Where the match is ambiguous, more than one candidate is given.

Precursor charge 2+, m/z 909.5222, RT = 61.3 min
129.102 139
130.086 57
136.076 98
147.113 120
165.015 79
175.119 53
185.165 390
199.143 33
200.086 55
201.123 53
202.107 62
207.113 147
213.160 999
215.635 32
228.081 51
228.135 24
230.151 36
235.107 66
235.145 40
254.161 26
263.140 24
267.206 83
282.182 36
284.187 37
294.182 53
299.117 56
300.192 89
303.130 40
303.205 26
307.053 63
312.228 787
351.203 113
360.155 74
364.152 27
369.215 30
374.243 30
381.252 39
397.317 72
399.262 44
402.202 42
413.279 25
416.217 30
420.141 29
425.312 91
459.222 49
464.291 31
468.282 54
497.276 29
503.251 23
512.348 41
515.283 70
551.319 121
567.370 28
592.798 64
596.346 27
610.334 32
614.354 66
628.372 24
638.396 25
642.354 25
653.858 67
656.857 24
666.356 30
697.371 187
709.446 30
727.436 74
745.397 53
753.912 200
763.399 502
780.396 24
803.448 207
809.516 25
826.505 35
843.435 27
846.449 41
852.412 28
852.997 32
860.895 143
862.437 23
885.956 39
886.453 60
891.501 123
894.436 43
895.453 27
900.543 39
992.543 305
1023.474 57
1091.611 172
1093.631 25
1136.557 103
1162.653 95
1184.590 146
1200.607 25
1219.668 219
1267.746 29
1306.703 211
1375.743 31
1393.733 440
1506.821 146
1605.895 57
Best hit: LVVISSGAVTKPDSLGFK (prob. 99%)
Mods: none
Elemental formula: C83H140N20O25
Matched intensity: 69%
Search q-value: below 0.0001
Source protein: NAD(P)-binding domain-containing protein (Esi_0444_0006, D7G1A3)
Taxon: Ectocarpus siliculosus
Labelled peaks:
  129.10 y1-H2O
  130.09 y1-NH3
  147.11 y1
  185.17 a2
  199.14 internal VV
  201.12 internal IS
  213.16 b2
  228.14 internal GAV
  230.15 internal TK
  282.18 internal VIS-H2O
  294.18 y2
  300.19 internal VIS
  303.13 internal SSGA
  312.23 b3
  351.20 y3
  397.32 a4
  399.26 internal VVIS
  425.31 b4
  464.29 y4
  512.35 b5
  551.32 y5
  610.33 y12^2
  653.86 y13^2
  697.37 y14^2
  727.44 b8
  753.91 y15^2
  763.40 y7
  803.45 y16^2
  826.51 b9
  891.50 y8
  992.54 y9
  1091.61 y10
  1162.65 y11
  1219.67 y12
  1306.70 y13
  1393.73 y14
  1506.82 y15
  1605.90 y16

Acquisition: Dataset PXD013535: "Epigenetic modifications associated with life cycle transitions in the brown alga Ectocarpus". The sample was sourced from Ectocarpus siliculosus. Sample details: strain: Ec32; material: histones from isolated nuclei; extract: acid-extracted histones, SDS-PAGE gel band, protease digest. Protein cleavage by trypsin. The spectra come from Q Exactive HF-X, and fragmentation was by HCD.